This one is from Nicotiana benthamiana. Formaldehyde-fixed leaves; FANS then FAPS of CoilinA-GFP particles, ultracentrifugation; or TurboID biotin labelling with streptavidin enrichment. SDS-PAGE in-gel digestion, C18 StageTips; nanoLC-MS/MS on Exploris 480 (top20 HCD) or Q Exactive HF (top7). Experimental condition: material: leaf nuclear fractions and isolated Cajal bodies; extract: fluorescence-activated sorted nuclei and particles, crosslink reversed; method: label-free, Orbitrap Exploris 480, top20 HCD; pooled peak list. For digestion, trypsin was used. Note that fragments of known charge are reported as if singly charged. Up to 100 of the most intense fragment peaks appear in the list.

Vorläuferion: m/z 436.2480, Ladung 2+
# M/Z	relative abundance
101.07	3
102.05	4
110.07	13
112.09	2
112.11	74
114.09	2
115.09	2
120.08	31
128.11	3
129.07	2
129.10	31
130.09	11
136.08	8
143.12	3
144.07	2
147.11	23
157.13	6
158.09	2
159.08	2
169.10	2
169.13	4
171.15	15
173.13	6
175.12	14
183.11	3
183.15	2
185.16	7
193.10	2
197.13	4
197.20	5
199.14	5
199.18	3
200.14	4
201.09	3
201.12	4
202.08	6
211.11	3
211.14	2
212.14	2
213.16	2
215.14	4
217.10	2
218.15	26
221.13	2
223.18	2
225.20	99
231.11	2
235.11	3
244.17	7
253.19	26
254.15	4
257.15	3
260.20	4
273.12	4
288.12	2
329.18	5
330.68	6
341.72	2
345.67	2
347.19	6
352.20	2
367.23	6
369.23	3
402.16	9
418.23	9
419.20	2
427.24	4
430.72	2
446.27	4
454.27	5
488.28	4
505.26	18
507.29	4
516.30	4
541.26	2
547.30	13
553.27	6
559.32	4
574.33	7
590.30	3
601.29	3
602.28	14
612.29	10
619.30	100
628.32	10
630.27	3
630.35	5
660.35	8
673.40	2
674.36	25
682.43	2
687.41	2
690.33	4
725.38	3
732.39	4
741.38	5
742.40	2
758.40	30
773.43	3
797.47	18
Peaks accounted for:
E immonium 102.05
a(1) 112.11
y(1)-H2O 129.10
y(1)-NH3 130.09
y(1) 147.11
internal SA 159.08
y(2)-H2O 200.14
internal AE 201.09
y(2)-NH3 201.12
internal NS 202.08
y(2) 218.15
a(2) 225.20
b(2) 253.19
internal NSA 273.12
internal SAE 288.12
y(3)-H2O 329.18
y(3) 347.19
b(3) 367.23
internal NSAE 402.16
y(4) 418.23
precursor-H2O++ 427.24
b(4) 454.27
y(5) 505.26
b(5)-H2O 507.29
y(6)-H2O 601.29
y(6)-NH3 602.28
y(6) 619.30
b(7) 725.38
y(7) 732.39
Likeliest peptide: [Delta:H(2)C(2)]-LLNSAEAK (likely, 70%)